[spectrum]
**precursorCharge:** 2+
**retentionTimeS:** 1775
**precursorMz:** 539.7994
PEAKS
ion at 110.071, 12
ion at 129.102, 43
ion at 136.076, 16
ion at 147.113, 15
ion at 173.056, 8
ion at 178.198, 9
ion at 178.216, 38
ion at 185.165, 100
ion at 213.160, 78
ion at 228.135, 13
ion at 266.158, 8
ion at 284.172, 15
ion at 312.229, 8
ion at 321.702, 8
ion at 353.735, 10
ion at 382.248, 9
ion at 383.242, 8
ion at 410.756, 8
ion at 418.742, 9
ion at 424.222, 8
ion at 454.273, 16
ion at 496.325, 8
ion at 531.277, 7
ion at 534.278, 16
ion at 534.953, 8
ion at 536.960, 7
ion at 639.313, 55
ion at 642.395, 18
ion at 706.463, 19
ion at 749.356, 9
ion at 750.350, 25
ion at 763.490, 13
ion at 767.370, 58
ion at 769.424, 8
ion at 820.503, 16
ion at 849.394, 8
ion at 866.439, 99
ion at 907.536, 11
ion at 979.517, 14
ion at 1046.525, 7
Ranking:
* VLVQSQNYK	99%
PTMs: none
Elemental formula: C48H79N13O15
Error: +2.2 ppm
Source protein: Complement C3 (LOC714514, A0A5F7ZKP5)
Residues: 478-486
Neutral mass: 1077.584 Da
Residues whose order the peaks leave open: S5-Q6
Fragment ions: 129.102: y1-H2O, 136.076: immonium Y, 147.113: y1, 185.165: a2, 213.160: b2, 228.135: internal VQ, 312.229: b3, 424.222: y3, 639.313: y5, 749.356: y6-H2O, 750.350: y6-NH3, 767.370: y6, 769.424: b7, 866.439: y7, 979.517: y8

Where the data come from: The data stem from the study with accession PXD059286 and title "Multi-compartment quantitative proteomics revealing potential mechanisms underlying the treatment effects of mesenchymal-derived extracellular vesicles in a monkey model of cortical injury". The analysed material came from Macaca mulatta. Recorded for this sample: material: depleted plasma; health: cortical injury of primary motor cortex; time: 14 days after injury (before second infusion). Peptides were generated by digestion with trypsin. Mass spectrometer: Orbitrap Fusion Lumos. Fragmentation method: HCD.